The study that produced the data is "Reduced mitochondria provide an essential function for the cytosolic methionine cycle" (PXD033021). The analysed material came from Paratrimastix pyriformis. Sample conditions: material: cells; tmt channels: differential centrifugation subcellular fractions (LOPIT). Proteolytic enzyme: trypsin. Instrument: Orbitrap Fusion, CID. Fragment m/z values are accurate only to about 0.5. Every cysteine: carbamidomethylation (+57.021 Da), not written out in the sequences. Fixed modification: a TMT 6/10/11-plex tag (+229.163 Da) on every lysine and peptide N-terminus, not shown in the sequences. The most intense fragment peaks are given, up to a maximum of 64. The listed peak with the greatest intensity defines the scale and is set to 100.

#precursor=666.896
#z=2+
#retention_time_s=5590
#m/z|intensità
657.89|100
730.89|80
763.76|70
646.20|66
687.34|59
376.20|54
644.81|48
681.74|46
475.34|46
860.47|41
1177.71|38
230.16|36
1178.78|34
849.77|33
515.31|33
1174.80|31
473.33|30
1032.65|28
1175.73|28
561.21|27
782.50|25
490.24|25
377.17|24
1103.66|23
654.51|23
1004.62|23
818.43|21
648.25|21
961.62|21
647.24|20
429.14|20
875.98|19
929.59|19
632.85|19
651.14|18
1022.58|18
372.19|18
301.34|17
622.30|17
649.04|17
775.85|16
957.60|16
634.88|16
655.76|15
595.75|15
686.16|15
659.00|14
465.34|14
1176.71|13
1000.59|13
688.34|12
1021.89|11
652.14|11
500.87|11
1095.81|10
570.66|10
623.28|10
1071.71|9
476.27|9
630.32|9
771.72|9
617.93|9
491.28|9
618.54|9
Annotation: y(8) at 860.47, y(9) +T at 961.62, y(10) +A at 1032.65, b(1) +A at 301.34, b(2) +A at 372.19, b(3) +T at 473.33, b(6) +PVL at 782.50, b(7) +F at 929.59, b(8) +A at 1000.59, b(9) +A at 1071.71, parent-18^2 at 657.89
Hits:
1) AATPVLFAASR (confidence 99%)
PTMs: only the fixed ones
Molecular formula: C58[13C]4H102N15[15N]O16
Theoretical neutral mass: 1331.7764 Da
Cleavages seen: 7 of 10
From protein: Cation efflux protein transmembrane domain-containing protein (PAPYR_6165, A0ABQ8UG05)
Residues: 630-640
Taxon: Paratrimastix pyriformis
Observed mass: 1331.777 Da
Order not fixed by the main ion series: P4-L6, S10-R11